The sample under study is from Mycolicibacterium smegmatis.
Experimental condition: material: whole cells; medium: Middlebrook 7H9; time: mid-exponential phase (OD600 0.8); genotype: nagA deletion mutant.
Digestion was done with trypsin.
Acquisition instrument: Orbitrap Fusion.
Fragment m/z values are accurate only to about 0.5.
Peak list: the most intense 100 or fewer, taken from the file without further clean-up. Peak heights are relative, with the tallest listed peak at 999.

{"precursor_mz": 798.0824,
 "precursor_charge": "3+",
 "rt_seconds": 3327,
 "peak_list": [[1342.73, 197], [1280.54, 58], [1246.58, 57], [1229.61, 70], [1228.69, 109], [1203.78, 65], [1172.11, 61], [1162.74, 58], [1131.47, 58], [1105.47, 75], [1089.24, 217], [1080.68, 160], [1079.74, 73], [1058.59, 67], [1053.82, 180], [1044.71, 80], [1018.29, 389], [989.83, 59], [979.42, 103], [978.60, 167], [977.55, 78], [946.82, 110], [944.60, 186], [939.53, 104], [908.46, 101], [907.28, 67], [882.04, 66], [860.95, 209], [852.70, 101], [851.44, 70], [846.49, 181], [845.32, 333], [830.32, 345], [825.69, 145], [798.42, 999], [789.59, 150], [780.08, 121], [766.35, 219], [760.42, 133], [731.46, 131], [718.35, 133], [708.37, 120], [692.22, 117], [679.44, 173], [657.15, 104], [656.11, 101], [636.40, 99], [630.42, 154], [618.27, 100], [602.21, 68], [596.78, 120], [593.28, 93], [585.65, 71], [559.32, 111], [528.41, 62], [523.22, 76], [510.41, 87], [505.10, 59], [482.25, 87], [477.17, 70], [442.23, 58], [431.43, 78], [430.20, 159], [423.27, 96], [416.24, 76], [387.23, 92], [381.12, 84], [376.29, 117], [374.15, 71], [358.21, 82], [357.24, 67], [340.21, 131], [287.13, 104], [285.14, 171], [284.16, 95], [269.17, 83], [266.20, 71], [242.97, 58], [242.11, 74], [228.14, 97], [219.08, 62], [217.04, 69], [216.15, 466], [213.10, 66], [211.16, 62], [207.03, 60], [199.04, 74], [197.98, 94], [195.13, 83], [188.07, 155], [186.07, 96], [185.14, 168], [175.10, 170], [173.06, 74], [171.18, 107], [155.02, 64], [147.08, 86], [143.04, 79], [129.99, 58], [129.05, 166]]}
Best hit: NTAAGTGVALGHNGNLVNTAELAAR (confidence 0.99)
Modifications: none
Molecular formula: C99H166N34O35
Monoisotopic mass: 2391.2255 Da
Precursor error: -0.0 ppm
Intensity explained: 37%
Cleavages seen: 15 of 24
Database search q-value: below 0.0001
Organism: Mycolicibacterium smegmatis
Observed mass: 2391.225 Da
Order taken from the database: N1-T2, T6-V8, L10-H12, G14-L16, L22-A24
Fragment annotation:
ion	m/z
y(1)	175.10
a(2)	188.07
b(2)	216.15
y(2)-H2O	228.14
b(3)-H2O	269.17
b(3)	287.13
b(4)-H2O	340.21
b(4)	358.21
a(5)	387.23
y(8)++	423.27
y(4)	430.20
y(5)	559.32
y(6)	630.42
y(21)+++	679.44
y(7)	731.46
y(16)++	825.69
y(8)	845.32
y(8) 13C	846.49
y(17)++	860.95
b(19)++	882.04
y(9)	944.60
y(20)++	989.83
y(21)++	1018.29
y(22)++	1053.82
y(23)++	1089.24
y(12)	1228.69
y(12) 13C	1229.61
y(13)	1342.73